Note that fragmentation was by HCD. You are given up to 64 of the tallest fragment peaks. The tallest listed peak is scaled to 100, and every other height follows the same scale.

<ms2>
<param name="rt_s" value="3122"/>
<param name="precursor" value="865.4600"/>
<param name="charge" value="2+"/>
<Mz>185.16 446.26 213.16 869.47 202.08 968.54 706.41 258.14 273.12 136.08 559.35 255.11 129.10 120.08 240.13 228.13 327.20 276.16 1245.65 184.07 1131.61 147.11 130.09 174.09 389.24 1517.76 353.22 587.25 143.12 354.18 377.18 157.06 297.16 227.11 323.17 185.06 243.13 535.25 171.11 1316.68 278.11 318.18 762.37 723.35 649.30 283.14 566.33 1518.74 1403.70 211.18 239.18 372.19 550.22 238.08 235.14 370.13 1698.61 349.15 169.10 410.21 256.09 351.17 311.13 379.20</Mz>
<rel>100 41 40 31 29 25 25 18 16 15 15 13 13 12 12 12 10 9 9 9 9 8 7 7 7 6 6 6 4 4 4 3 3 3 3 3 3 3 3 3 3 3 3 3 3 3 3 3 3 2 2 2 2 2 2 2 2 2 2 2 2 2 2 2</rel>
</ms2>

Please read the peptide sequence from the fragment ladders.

The precursor, m/z 865.4600 with charge state 2+, has neutral mass 1728.905 Da.

y series, C-terminal residue first, counted from water plus a proton (19.018):
y1 147.11: +128.09 = K
y2 276.16: +129.05 = E
y3 389.24: +113.08 = L/I
y4 446.26: +57.02 = G
y5 559.35: +113.09 = L/I
y6 706.41: +147.06 = F
y7 869.47: +163.06 = Y
y8 968.54: +99.07 = V
y9 1131.61: +163.07 = Y
y10 1245.65: +114.04 = N
y11 1316.68: +71.03 = A
y12 1403.70: +87.02 = S
Last y ion to MH+: 326.21 = a stretch of undetermined residues

b ladder as read from the N-terminus, with a proton (1.007) as the base:
b2 213.16: +212.15 = possibly L/I + V
b3 327.20: +114.04 = N
b ion 762.37: +435.17 = a stretch of undetermined residues

The steps fix [212.15 Da]NSANYVYFLGLEK, where a mass stands for residues that they leave open. I and L are not distinguished.

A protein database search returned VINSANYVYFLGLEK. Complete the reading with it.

The gap of 212.15 is VI, calculated 212.152.
Calculated mass 1728.909 Da; observed 1728.905 Da.

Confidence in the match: 0.99
Matched peaks:
ion	m/z
immonium F	120.08
y1-H2O	129.10
y1-NH3	130.09
immonium Y	136.08
internal LG-CO	143.12
y1	147.11
internal LG	171.11
internal NS-CO	174.09
internal NS-H2O	184.07
a2	185.16
internal NS	202.08
b2	213.16
internal IN	228.13
internal LE	243.13
internal NSA-H2O	255.11
y2-H2O	258.14
internal NSA	273.12
y2	276.16
internal NY	278.11
internal FLG	318.18
b3	327.20
internal ANY	349.15
internal NYV	377.18
y3	389.24
internal VYF	410.21
y4	446.26
y5	559.35
y6	706.41
b7	762.37
y7	869.47
y8	968.54
y9	1131.61
y10	1245.65
y11	1316.68
y12	1403.70
y13	1517.76